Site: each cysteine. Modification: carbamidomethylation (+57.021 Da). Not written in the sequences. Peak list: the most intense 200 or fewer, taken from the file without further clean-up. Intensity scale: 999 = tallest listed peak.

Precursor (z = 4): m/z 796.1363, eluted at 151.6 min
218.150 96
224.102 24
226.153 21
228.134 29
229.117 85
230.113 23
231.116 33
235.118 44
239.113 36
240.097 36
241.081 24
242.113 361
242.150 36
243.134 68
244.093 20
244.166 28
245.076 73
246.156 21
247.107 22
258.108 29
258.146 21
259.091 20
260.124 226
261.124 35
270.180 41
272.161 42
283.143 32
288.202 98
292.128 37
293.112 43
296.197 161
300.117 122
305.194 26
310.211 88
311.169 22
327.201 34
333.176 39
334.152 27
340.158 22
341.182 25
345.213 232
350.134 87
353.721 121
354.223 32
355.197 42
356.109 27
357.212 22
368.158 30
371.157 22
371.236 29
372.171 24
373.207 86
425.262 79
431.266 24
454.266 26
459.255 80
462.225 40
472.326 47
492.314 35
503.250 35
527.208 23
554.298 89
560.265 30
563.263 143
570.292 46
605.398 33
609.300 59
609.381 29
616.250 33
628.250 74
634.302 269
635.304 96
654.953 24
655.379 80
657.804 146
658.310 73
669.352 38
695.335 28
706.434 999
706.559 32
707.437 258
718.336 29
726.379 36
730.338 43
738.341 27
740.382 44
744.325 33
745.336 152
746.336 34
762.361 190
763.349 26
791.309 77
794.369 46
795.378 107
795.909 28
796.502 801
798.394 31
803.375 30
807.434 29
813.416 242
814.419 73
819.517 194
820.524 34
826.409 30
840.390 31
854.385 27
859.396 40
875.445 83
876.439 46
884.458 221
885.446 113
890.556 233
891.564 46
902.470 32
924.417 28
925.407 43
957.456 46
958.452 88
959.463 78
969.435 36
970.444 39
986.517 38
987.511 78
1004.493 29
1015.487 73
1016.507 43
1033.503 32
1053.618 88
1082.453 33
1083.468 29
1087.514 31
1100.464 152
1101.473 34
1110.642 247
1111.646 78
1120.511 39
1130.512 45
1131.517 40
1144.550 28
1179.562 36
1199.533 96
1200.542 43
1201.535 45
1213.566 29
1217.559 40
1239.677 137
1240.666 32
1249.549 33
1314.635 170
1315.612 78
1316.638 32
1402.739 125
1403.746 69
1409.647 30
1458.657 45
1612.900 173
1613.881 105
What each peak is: 288.202 y2; 310.211 b3-H2O; 425.262 y3; 554.298 y4; 605.398 b6-H2O; 657.804 y12(2+); 658.310 y12(2+) isotope; 726.379 y6; 794.369 y15-H2O(2+); 803.375 y15(2+); 813.416 y7; 814.419 y7 isotope; 884.458 y8; 1015.487 y9; 1130.512 y10; 1131.517 y10 isotope; 1199.533 y11-H2O; 1200.542 y11-H2O isotope; 1217.559 y11; 1314.635 y12; 1458.657 y14
Possible peptides:
1. LTIPVVYPDGTEQYFGSPSDMASTAEHIR	highly likely, 90%
Formula: C141H213N35O47S
Theoretical neutral mass: 3180.5074 Da
Error: +2.7 ppm
Explained intensity: 15%
Backbone bonds with an ion: 12 of 28
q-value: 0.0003
Neutral mass: 3180.516 Da
Order taken from the database: L1-Y14, G16-S17, T24-A25, I28-R29
Probably mixed in: TTGIVMDSGDGVTHTVPIYEGYALPHAILR, charge 4, m/z 796.66; its peaks: 260.124 b3; 373.207 b4; 609.381 y5; 706.434 y6; 718.336 b7; 819.517 y7; 890.556 y8; 1053.618 y9; 1110.642 y10; 1239.677 y11; 1402.739 y12

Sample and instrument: The origin of the sample is Mus musculus. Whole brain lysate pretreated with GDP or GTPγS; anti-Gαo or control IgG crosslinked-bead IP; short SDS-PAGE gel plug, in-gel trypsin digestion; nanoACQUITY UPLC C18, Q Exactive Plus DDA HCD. Recorded for this sample: material: whole brain lysate immunoprecipitate; treatment: anti-Gαo IP, GTPγS; dose: 100 µM nucleotide; extract: gel plug in-gel tryptic digest. Digestion was done with trypsin. Mass spectrometer used: Q Exactive Plus.